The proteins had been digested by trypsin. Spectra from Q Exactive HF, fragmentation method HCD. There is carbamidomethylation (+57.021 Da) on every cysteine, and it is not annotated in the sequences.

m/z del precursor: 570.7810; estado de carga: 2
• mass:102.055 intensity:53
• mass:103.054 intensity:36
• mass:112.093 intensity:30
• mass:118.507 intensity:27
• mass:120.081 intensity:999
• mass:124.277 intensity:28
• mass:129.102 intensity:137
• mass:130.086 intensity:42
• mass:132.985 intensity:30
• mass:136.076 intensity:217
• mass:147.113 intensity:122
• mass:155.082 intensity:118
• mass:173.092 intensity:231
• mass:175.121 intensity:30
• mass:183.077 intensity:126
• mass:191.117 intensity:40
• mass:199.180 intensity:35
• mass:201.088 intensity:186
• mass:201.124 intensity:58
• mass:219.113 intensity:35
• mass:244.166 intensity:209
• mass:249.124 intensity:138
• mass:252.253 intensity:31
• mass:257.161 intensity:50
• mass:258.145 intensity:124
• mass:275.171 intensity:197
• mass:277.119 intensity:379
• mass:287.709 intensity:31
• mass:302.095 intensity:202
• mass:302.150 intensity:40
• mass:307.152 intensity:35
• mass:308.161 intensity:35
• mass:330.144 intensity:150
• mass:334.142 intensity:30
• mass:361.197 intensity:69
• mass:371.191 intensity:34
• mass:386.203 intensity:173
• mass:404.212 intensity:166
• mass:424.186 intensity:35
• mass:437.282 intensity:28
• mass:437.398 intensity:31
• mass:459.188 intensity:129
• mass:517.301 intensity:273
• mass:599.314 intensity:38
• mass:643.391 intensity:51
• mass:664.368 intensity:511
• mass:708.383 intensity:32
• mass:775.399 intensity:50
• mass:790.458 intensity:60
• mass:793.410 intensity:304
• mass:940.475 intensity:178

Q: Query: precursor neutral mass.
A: Applying (m/z − 1.00728) × 2 yields 1139.547 Da.

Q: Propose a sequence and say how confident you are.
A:
1. EAFEFLEQK: almost certain

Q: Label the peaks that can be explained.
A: y1 (147.113); y2 (275.171); y3 (404.212); y4 (517.301); y5 (664.368); y6 (793.410); y7 (940.475); b2 (201.088); y1-H2O (129.102); y1-NH3 (130.086); y2-H2O (257.161); y2-NH3 (258.145); y3-H2O (386.203); y6-H2O (775.399); b2-H2O (183.077); b3-H2O (330.144); b4-H2O (459.188); a1 (102.055); a2 (173.092); int AF-CO (191.117); int AF (219.113); int FE-CO (249.124); int FE (277.119); int LEQ (371.191); int FEF (424.186); F immonium (120.081)

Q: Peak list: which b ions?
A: b2.